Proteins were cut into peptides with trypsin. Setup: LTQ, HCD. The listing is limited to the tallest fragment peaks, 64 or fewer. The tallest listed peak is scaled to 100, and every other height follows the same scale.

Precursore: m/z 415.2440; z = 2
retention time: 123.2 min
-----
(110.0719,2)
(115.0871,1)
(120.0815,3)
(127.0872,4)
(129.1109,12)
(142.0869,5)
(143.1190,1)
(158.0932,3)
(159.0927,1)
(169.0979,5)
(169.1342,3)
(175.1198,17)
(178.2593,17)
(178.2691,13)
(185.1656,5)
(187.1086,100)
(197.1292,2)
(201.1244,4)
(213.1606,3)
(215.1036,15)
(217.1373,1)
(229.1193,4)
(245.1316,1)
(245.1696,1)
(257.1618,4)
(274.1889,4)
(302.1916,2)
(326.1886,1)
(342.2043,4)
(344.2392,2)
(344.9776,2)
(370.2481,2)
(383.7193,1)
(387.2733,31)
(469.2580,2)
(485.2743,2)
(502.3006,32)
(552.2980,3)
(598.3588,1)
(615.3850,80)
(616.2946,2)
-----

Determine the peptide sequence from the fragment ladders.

The neutral mass is 828.473 Da for the 2+ precursor at m/z 415.2440.

For the y series, read from the C-terminus and start from water plus a proton (19.018):
y1 175.1198: +156.1020 = R
y2 274.1889: +99.0691 = V
y3 387.2733: +113.0844 = L/I
y4 502.3006: +115.0273 = D
y5 615.3850: +113.0844 = L/I
Remaining mass between the last y ion and MH+: 214.10 = a gap consistent with D + V

That gives [214.10 Da]LDLVR; these steps do not settle the rest. L is written for L/I.

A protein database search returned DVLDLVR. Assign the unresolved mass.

214.10: DV, 214.095 by calculation
Total: 828.471 Da calculated, 828.473 Da from the precursor.

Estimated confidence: 0.99
Peak annotations: y1-NH3 158.0932; y1 175.1198; internal VL-CO 185.1656; a2 187.1086; internal LD-CO 201.1244; internal VL 213.1606; b2 215.1036; internal LD 229.1193; y2-NH3 257.1618; y2 274.1889; internal LDL 342.2043; y3-NH3 370.2481; y3 387.2733; y4-NH3 485.2743; y4 502.3006; y5-NH3 598.3588; y5 615.3850